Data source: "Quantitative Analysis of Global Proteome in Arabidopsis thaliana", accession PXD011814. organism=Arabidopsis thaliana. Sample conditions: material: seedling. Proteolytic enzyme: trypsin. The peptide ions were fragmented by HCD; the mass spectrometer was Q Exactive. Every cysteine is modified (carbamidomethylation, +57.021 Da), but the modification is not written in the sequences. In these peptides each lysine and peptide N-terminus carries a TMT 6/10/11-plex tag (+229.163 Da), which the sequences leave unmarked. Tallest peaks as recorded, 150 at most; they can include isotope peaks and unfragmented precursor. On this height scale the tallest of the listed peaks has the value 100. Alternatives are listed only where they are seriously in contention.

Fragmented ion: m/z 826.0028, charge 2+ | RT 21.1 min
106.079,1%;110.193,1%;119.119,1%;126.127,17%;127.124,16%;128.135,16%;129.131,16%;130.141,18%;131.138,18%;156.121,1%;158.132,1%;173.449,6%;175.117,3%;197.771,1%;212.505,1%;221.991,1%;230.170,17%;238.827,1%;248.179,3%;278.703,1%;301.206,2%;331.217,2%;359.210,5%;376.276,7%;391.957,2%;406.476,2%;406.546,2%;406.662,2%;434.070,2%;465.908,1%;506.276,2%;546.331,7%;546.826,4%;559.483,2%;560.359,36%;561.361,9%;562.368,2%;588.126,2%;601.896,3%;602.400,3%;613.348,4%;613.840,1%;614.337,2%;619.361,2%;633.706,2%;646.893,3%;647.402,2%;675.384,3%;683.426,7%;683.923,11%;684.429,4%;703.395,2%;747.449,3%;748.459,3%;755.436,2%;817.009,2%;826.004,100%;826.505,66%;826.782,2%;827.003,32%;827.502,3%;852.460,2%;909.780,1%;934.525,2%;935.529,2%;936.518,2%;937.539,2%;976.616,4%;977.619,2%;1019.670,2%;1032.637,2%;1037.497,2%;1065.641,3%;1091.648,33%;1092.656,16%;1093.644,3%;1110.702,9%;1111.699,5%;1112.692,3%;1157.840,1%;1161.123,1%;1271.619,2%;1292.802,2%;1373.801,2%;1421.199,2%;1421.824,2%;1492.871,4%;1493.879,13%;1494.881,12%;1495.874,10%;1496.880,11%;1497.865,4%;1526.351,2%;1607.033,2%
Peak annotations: 376.28 y1 +K, 560.36 y3 +PS, 675.38 y4 +D, 1032.64 y5 +K, 1292.80 y7 +FL, 646.89 y7++, 359.21 b1 +E, 506.28 b2 +F, 619.36 b3 +L, 976.62 b4 +K, 1091.65 b5 +D, 546.33 b5++, 331.22 a1, 817.01 prec-H2O++, 826.00 prec++, 683.43 internal LKDP, 230.17 cleaved tag, 126.13 reporter, 127.12 reporter, 128.14 reporter, 129.13 reporter, 130.14 reporter, 131.14 reporter, 561.36 y3 iso1, 562.37 y3 iso2, 684.43 internal LKDP iso1, 826.51 prec++ iso1, 827.00 prec++ iso2, 827.50 prec++ iso3, 977.62 b4 iso1, 1092.66 b5 iso1
Rank 1: EFLKDPSK
Est. probability: 0.95
Runners-up: none close
Share of listed intensity explained: 72%; Bond coverage: 6 of 7